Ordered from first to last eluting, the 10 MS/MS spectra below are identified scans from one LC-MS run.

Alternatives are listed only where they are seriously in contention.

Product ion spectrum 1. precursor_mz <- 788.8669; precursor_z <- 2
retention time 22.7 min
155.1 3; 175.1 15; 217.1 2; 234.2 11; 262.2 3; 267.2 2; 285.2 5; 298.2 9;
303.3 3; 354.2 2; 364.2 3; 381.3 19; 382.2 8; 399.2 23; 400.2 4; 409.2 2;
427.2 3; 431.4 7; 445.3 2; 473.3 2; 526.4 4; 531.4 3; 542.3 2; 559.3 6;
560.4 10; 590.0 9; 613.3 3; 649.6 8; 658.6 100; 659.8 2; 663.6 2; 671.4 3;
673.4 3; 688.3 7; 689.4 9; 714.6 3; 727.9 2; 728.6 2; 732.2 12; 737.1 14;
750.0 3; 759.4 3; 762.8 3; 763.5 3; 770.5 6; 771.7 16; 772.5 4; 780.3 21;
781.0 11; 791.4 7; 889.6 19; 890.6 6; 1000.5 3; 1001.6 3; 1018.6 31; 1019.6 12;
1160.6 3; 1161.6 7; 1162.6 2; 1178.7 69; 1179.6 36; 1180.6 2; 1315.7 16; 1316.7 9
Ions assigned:
175.1 y1
234.2 a2
262.2 b2
285.2 y2-H2O
303.3 y2
381.3 b3-H2O
399.2 b3
400.2 b3 M+1
431.4 y3
445.3 y7++
531.4 a4
559.3 b4
560.4 y4
590.0 y9++
649.6 y10-H2O++
658.6 y10++
688.3 b5
689.4 y5
732.2 y11++
759.4 a6
770.5 b6-NH3
889.6 y7
890.6 y7 M+1
1018.6 y8
1019.6 y8 M+1
1160.6 y9-H2O
1161.6 y9-NH3
1162.6 y9-NH3 M+1
1178.7 y9
1179.6 y9 M+1
1315.7 y10
1316.7 y10 M+1
Shortlist: {"NFHC[Carbamidomethyl]EVTEEQKR": "almost certain, 99%"}
Precursor mass error: +5.9 ppm | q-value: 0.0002

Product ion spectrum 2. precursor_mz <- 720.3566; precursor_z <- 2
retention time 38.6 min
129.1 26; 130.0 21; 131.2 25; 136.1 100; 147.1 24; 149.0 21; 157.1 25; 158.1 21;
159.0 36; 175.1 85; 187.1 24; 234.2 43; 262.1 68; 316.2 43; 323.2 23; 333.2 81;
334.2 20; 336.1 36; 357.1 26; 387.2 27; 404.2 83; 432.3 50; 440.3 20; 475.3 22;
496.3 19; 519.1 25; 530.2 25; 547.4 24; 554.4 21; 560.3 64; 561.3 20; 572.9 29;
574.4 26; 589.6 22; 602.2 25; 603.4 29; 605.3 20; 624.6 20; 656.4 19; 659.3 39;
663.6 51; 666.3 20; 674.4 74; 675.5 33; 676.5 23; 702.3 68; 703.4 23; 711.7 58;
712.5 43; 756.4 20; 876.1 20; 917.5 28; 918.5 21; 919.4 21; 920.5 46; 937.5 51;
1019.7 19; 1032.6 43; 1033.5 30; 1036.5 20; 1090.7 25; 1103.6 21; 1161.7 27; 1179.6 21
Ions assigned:
157.1 y1-H2O
175.1 y1
234.2 a2
262.1 b2
316.2 b3-NH3
333.2 b3
387.2 b4-NH3
404.2 b4
432.3 y3
475.3 a5
547.4 y4
554.4 y10++
560.3 b6
561.3 b6 M+1
663.6 y12++
711.7 precursor-H2O++
919.4 y8-H2O
937.5 y8
1036.5 y9
Shortlist: {"NFAAVGGFEDTRR": "almost certain, 99%"}
Precursor mass error: +2.3 ppm | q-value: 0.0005

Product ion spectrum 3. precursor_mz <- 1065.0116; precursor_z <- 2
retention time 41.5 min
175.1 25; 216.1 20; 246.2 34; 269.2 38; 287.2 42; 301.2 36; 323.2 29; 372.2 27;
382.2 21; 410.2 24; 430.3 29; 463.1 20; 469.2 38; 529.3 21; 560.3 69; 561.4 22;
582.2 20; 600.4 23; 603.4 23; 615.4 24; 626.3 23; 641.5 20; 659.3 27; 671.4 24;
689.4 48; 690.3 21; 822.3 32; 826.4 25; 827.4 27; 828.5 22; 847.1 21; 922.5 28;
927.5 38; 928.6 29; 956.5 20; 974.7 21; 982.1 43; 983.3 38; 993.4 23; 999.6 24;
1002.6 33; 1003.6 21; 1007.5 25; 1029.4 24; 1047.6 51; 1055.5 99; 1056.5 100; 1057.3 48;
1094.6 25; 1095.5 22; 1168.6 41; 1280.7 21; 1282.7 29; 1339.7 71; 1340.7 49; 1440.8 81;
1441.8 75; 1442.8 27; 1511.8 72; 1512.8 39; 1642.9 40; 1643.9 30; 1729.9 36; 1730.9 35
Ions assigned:
216.1 b3
269.2 b4-H2O
287.2 b4
301.2 y3
372.2 a5
382.2 b5-H2O
430.3 y4
469.2 b6-H2O
529.3 y5
600.4 b7-H2O
671.4 b8-H2O or y6-H2O
689.4 y6 or b8
822.3 y16++
826.4 y7
927.5 y8
1055.5 y10
1168.6 y11
1282.7 y12
1339.7 y13
1340.7 y13 M+1
1440.8 y14
1441.8 y14 M+1
1511.8 y15
1512.8 y15 M+1
1642.9 y16
1643.9 y16 M+1
1729.9 y17
1730.9 y17 M+1
Shortlist: {"GGTALSMATGNIGATHC[Carbamidomethyl]VEGPK": "almost certain, 99%"}
Precursor mass error: +2.1 ppm | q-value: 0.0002

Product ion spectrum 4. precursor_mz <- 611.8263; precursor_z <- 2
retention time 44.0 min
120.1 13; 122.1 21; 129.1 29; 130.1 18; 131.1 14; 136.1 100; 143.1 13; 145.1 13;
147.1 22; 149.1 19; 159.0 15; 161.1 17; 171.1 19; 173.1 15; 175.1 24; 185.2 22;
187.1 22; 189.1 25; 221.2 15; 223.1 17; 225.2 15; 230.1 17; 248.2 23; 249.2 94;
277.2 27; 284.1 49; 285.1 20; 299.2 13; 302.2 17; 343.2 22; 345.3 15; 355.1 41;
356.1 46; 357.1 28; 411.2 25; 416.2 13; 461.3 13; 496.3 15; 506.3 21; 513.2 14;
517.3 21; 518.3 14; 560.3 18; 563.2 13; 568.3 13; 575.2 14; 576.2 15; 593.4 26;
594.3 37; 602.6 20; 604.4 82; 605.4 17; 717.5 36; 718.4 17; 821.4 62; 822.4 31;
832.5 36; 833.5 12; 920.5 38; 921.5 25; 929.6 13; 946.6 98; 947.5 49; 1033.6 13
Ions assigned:
175.1 y1
249.2 a2
277.2 b2
345.3 y3
416.2 y4
506.3 b4
517.3 y5
604.4 y6
605.4 y6 M+1
717.5 y7
718.4 y7 M+1
832.5 y8
833.5 y8 M+1
946.6 y9
947.5 y9 M+1
Shortlist: {"YLNDISTAGLR": "almost certain, 99%"}
Precursor mass error: +2.2 ppm | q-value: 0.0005

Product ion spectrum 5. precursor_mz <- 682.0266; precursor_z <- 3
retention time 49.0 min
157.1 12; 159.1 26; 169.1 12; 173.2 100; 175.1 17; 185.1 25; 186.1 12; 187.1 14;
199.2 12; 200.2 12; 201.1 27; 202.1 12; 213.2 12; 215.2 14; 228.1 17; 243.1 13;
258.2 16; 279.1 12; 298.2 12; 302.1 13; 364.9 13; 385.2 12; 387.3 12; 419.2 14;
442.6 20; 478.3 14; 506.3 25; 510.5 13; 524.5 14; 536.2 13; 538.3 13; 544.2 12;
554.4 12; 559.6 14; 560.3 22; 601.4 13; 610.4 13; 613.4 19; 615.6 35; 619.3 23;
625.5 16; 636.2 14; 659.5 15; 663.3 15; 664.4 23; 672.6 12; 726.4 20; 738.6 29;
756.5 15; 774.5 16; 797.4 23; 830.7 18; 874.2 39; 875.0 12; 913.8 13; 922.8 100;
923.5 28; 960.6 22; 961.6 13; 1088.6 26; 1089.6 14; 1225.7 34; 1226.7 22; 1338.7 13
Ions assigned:
157.1 y1-H2O
173.2 a2
175.1 y1
201.1 b2
213.2 y3++
298.2 b3
385.2 b4
538.3 y4
613.4 y10++
615.6 y16+++ or b11-H2O++
625.5 y5
726.4 y6
738.6 y12++
797.4 y7
830.7 y14++
874.2 y15++
922.8 y16++
960.6 y8
961.6 y8 M+1
1088.6 y9
1089.6 y9 M+1
1225.7 y10
1226.7 y10 M+1
1338.7 y11
Shortlist: {"TVPSLAHLHQYATSLYSR": "almost certain, 99%"}
Precursor mass error: +2.1 ppm | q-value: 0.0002

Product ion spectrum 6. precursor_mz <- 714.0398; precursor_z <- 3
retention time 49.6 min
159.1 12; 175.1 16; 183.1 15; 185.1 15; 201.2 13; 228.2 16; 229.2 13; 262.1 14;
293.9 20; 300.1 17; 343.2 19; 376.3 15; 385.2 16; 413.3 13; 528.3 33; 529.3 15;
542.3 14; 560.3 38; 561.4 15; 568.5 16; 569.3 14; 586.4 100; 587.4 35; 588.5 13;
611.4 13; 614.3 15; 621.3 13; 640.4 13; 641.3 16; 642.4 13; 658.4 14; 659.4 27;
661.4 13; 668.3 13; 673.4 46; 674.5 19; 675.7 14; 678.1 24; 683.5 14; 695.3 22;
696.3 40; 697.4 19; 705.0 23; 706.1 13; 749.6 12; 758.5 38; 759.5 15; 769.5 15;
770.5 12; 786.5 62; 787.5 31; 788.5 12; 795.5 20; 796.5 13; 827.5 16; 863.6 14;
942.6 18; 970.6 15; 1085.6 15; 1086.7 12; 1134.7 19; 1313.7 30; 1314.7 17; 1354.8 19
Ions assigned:
175.1 y1
293.9 y5++
376.3 y3
385.2 b3
528.3 y9++
542.3 b5-NH3
586.4 y5
587.4 y5 M+1
673.4 b6
674.5 b6 M+1
678.1 y12++
705.0 b13-H2O++
758.5 a7
786.5 b7
787.5 b7 M+1
827.5 y7
942.6 y8
970.6 b9
1085.6 b10
1086.7 b10 M+1
1313.7 b12
1314.7 b12 M+1
1354.8 y12
Shortlist: {"RLDSSNIPSDLDLQPISNR": "almost certain, 99%"}
Precursor mass error: +2.6 ppm | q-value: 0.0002

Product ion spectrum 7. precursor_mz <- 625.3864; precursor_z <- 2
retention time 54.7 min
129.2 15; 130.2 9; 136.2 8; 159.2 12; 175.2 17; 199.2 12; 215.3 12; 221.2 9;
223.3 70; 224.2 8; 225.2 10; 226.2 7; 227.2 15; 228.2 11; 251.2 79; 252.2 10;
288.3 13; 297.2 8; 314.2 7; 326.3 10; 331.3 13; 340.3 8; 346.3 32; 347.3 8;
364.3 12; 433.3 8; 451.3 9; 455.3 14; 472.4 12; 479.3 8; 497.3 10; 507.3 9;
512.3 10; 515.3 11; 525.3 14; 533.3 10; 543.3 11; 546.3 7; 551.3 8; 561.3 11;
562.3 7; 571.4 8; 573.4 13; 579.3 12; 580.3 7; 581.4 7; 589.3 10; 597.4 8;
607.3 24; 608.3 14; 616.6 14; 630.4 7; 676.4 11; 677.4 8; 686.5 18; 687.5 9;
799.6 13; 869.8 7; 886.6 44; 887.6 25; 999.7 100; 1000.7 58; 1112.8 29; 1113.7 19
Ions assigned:
175.2 y1
223.3 a2
251.2 b2
288.3 y2
346.3 b3-H2O
364.3 b3
433.3 b4-H2O
451.3 b4
455.3 y4-NH3
472.4 y4
546.3 b5-H2O
573.4 y5
616.6 precursor-H2O++
686.5 y6
687.5 y6 M+1
799.6 y7
886.6 y8
887.6 y8 M+1
999.7 y9
1000.7 y9 M+1
1112.8 y10
1113.7 y10 M+1
Shortlist: {"HLLSLLTPSLR": "almost certain, 99%"}
Precursor mass error: +2.3 ppm | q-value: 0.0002

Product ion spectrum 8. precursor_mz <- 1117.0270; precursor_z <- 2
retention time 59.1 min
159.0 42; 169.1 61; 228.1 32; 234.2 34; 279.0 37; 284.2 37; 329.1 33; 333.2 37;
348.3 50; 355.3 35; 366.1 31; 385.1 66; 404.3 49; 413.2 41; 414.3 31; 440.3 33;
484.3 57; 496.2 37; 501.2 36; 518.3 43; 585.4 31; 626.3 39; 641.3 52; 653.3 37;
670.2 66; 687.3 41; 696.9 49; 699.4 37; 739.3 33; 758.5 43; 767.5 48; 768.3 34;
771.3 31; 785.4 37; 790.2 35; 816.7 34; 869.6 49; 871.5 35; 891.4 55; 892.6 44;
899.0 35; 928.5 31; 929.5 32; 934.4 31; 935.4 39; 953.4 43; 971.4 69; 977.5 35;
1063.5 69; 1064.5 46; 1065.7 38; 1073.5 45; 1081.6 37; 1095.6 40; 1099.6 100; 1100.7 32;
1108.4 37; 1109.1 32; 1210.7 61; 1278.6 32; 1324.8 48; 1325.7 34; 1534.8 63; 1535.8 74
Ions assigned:
159.0 immonium W
169.1 b2
234.2 y2
355.3 b3
484.3 b4
585.4 b5
699.4 b6
891.4 y8
1063.5 y10
1064.5 y10 M+1
1081.6 y19++
1108.4 precursor-H2O++
1210.7 y11
1324.8 y12
1325.7 y12 M+1
1534.8 y14
1535.8 y14 M+1
Shortlist: {"APWETNPLNFGDNVDTVESK": "almost certain, 98%"}
Precursor mass error: +2.7 ppm | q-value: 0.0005

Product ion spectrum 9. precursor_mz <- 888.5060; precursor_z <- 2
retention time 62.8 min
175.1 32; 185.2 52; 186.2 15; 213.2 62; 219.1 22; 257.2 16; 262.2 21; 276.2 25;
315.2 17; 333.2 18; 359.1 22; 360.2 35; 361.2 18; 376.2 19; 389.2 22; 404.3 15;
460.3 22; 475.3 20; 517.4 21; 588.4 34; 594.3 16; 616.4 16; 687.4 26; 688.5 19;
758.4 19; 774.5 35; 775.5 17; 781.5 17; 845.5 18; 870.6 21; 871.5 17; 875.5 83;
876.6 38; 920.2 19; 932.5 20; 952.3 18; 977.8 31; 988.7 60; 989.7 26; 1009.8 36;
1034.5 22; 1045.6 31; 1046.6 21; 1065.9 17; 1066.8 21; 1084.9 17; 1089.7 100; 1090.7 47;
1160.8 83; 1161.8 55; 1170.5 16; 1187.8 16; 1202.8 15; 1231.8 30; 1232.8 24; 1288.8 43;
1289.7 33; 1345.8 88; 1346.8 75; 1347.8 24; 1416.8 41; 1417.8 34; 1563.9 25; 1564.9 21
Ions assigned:
175.1 y1
185.2 a2
213.2 b2
276.2 y2
360.2 b3
389.2 y3
460.3 y4
517.4 a6
588.4 y5
616.4 b7
687.4 y6 or b8
774.5 y7
775.5 y7 M+1
875.5 y8
876.6 y8 M+1
988.7 y9
989.7 y9 M+1
1089.7 y10
1090.7 y10 M+1
1160.8 y11
1161.8 y11 M+1
1231.8 y12
1232.8 y12 M+1
1288.8 y13
1289.7 y13 M+1
1345.8 y14
1346.8 y14 M+1
1416.8 y15
1417.8 y15 M+1
1563.9 y16
1564.9 y16 M+1
Shortlist: {"LVFAGGAATLTSVQALTR": "almost certain, 99%"}
Precursor mass error: +1.9 ppm | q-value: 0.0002

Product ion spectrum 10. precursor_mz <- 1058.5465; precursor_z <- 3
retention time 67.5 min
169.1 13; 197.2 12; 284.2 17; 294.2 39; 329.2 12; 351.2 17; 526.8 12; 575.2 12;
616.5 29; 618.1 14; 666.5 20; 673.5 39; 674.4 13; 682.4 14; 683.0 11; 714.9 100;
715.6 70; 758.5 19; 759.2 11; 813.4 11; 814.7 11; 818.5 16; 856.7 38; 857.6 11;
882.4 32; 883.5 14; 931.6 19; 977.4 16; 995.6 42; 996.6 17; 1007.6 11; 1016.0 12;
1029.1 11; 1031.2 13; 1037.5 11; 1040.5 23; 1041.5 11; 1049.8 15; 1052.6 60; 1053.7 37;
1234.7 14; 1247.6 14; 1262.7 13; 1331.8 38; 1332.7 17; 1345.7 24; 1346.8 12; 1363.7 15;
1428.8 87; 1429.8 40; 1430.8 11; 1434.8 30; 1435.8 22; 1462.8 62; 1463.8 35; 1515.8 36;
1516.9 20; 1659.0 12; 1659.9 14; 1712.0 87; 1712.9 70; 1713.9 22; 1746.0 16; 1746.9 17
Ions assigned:
526.8 b9++
616.5 y6
618.1 y12++
666.5 y13++
682.4 b12++
714.9 y14++
758.5 y15++
818.5 y8
856.7 y17++
882.4 b7
883.5 b7 M+1
931.6 y9
995.6 b8
996.6 b8 M+1
1052.6 b9
1053.7 b9 M+1
1234.7 y12
1262.7 b11
1331.8 y13
1332.7 y13 M+1
1345.7 b12-H2O
1346.8 b12-H2O M+1
1363.7 b12
1428.8 y14
1429.8 y14 M+1
1434.8 a13
1462.8 b13
1463.8 b13 M+1
1515.8 y15
1516.9 y15 M+1
1659.0 b15
1659.9 b15 M+1
1712.0 y17
1712.9 y17 M+1
1746.0 b16
1746.9 b16 M+1
Shortlist: {"SFNRFDDLGPLTVPVSPPTSDLSDAGITVR": "highly likely, 90%"}
Precursor mass error: +4.3 ppm | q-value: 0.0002

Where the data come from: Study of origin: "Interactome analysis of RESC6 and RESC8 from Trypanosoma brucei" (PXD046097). The sample was prepared from Trypanosoma brucei. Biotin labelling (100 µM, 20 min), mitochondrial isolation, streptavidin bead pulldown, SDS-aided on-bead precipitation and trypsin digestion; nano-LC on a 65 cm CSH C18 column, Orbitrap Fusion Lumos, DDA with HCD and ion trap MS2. Digested with trypsin. Spectra from Orbitrap Fusion Lumos, fragmentation method HCD. Expect fragment mass errors of up to 0.5 m/z.